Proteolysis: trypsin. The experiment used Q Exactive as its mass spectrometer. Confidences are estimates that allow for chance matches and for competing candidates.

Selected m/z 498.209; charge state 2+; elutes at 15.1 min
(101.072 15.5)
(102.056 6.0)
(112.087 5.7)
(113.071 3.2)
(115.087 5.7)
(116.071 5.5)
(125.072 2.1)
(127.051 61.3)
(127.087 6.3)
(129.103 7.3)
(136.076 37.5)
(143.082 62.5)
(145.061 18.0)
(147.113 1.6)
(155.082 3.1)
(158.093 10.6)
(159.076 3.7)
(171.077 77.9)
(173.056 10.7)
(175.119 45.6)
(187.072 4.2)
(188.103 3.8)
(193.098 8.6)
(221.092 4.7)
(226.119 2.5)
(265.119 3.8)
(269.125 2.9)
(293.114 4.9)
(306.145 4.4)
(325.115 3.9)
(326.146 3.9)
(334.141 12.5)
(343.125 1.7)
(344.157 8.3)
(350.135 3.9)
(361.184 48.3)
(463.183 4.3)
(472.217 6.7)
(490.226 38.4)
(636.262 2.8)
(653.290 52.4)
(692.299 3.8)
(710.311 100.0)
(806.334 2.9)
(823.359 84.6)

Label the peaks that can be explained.
y6+ 710.311 | y7+ 823.359 | internal-P[Oxidation]G 171.077 | internal-P[Oxidation]G-CO 143.082 | y5+ 653.290 | y3+ 361.184 | y1+ 175.119 | y4+ 490.226 | immonium Y 136.076 | a2+ 145.061 | internal-P[Oxidation]GY 334.141 | b2+ 173.056 | y1-NH3+ 158.093 | internal-GY-CO 193.098 | y3-NH3+ 344.157 | y4-H2O+ 472.217 | immonium E 102.056 | immonium R-NH3 112.087 | internal-YE 293.114 | internal-GY 221.092 | internal-P[Oxidation]GYE 463.183 | internal-EG 187.072 | internal-GYE 350.135 | b4-H2O+ 325.115 | internal-YE-CO 265.119 | y6-H2O+ 692.299 | internal-EG-CO 159.076 | y7-NH3+ 806.334 | y5-NH3+ 636.262 | b4+ 343.125

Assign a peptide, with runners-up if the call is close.
- GDP[Oxidation]GYEGER (0.90)

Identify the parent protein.
Collagen alpha-1(VI) chain (COL6A1, A0A3Q2KM06), residues 263 to 271.

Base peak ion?
The peak at m/z 710.311 is assigned to y6+, which represents the last 6 residues (GYEGER), charge 1+.

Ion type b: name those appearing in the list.
b2 and b4.